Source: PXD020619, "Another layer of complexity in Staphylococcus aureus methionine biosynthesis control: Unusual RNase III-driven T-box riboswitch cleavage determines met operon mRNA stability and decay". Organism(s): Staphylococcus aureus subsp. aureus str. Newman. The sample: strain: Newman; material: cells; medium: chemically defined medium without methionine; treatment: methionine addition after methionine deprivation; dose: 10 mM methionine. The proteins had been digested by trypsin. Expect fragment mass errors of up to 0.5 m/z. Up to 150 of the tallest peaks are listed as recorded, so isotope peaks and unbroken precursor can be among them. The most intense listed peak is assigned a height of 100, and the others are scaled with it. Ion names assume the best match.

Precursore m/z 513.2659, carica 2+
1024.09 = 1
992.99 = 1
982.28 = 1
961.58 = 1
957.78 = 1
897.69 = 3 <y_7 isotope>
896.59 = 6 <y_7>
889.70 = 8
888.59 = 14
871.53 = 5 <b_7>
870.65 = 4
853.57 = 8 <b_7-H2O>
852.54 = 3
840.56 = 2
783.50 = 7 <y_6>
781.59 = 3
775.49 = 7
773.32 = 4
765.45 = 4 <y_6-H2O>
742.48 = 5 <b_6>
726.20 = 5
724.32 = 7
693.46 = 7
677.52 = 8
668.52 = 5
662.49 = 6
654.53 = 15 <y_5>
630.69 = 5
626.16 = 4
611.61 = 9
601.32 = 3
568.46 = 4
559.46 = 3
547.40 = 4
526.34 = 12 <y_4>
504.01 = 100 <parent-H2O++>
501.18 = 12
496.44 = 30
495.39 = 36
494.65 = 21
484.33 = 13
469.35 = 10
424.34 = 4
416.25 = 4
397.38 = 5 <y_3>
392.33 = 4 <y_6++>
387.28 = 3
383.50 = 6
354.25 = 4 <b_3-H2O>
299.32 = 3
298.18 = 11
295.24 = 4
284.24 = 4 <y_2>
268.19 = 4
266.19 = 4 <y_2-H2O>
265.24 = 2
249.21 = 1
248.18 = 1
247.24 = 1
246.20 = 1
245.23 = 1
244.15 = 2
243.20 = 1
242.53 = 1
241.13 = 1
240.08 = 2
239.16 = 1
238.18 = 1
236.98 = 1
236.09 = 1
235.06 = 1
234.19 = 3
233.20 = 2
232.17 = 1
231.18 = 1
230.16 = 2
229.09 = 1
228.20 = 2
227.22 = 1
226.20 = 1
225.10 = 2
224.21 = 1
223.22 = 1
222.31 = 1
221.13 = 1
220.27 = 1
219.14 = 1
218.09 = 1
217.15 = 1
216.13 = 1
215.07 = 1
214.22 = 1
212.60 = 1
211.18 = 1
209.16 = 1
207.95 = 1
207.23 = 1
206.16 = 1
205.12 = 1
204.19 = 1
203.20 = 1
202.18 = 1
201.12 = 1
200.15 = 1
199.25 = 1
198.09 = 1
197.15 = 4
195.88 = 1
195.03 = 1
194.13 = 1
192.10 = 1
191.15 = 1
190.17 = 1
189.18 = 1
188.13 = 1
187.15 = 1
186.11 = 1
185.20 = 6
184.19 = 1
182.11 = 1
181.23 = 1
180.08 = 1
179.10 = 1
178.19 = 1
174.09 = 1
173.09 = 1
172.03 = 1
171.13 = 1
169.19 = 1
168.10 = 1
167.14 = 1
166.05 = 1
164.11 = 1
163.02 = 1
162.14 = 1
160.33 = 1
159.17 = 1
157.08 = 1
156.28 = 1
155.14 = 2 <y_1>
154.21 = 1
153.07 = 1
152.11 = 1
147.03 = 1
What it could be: {"EIEQEIEK(+8)": "high, 99%"}
Intensity explained: 36%; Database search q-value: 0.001; Measured neutral mass: 1024.517 Da; Residues whose order the peaks leave open: none